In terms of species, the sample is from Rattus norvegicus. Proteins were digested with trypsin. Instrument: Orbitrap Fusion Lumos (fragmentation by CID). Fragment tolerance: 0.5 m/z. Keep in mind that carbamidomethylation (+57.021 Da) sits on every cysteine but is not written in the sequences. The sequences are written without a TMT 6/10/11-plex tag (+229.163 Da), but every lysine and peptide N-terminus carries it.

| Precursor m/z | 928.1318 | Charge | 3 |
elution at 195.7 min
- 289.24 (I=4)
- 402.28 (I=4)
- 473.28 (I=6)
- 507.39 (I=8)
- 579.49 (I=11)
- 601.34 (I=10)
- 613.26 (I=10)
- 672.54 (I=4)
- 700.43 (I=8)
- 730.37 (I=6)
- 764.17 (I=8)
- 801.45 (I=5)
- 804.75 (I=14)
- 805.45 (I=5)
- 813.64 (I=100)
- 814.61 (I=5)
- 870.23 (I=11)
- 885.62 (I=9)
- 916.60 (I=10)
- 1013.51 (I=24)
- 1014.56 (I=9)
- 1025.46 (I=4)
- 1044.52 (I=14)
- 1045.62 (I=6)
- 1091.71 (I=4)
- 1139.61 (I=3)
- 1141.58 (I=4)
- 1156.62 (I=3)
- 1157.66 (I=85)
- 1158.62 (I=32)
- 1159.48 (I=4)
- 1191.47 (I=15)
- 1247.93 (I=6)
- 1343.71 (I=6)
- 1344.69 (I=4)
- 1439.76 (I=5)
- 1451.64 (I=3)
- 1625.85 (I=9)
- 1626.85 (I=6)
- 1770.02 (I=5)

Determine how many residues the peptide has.
Peptide length = 22 residues.

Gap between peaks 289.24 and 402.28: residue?
Here the gap is 113.04, a match for leucine or isoleucine (L/I) with its residue mass of 113.08.

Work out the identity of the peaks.
- y(2) +NR, 289.24
- y(3) +L, 402.28
- y(4) +A, 473.28
- y(6) +EQ, 730.37
- y(8) +PW, 1013.51
- y(8)++, 507.39
- y(9) +Q, 1141.58
- y(11) +SD, 1343.71
- y(14) +PGQ, 1625.85
- y(14)++, 813.64
- y(15)++ +L, 870.23
- b(4), 700.43
- b(5) +T, 801.45
- b(7) +DQ, 1044.52
- b(8) +L, 1157.66
- b(8)++, 579.49
- b(11) +PGQ, 1439.76
- b(12)++ +S, 764.17
- b(14) +DQ, 1770.02
- b(14)++, 885.62
- b(19)++, 1191.47
- b(8)-H2O, 1139.61
- y(5) or b(3), 601.34
- y(14)-H2O++ or y(14)-NH3++, 804.75
- y(7) or b(6), 916.60
- y(8) iso1, 1014.56
- b(7) iso1, 1045.62
- b(8) iso1, 1158.62
- y(11) iso1, 1344.69
- y(14) iso1, 1626.85

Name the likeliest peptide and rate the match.
ELEVTDQLPGQSDQPWEQALNR
Estimated probability: 99%

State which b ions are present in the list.
b4, b5, b7, b8, b11, b12, b14 and b19.

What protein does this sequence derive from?
Apolipoprotein E (Apoe, P02650), residues 21 to 42 (shared; other genes: 1).

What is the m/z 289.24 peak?
m/z: 289.24 | Ion: y(2) | Description: the last 2 residues (NR), charge 1+